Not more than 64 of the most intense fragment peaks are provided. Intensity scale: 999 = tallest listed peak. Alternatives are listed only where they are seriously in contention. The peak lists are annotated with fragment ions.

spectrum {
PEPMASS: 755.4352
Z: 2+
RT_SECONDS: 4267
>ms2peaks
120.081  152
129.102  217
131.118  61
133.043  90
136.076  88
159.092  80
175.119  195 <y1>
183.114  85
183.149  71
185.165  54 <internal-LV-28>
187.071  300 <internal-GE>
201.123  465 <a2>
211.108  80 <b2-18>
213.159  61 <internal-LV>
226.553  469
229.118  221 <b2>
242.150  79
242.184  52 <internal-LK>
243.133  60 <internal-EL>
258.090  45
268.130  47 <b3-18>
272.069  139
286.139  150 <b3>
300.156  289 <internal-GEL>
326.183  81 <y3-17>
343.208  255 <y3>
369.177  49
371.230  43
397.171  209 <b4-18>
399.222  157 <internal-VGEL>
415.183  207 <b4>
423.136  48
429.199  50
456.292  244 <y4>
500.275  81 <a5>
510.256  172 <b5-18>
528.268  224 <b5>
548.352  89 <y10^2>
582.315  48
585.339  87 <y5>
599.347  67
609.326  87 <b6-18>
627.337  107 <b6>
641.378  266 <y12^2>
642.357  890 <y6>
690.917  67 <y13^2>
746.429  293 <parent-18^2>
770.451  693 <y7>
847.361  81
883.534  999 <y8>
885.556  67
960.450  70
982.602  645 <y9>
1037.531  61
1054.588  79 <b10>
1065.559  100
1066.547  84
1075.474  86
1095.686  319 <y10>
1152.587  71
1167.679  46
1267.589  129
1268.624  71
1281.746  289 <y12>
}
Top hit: EVGELVLKGEIPAR
Certainty: 99%
Could also be: nothing close
PTMs: none
Molecular formula: C67H116N18O21
Precursor mass error: -0.3 ppm
Backbone bonds with an ion: 12 of 13
Source protein: Amidohydrolase, imidazolonepropionase (Ferpe_0662, H9UB97)
Position in protein: 208-221
Protein's organism: Fervidobacterium pennivorans
Cleavage: one end was not made by the enzyme
Residues whose order the peaks leave open: P12-A13

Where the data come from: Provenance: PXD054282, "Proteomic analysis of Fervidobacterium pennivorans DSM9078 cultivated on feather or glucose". The sample was sourced from Fervidobacterium pennivorans DSM 9078. Sample details: strain: DSM 9078; genome: CP003260. Proteins were cut into peptides with trypsin. Spectrometer: Orbitrap Exploris 480.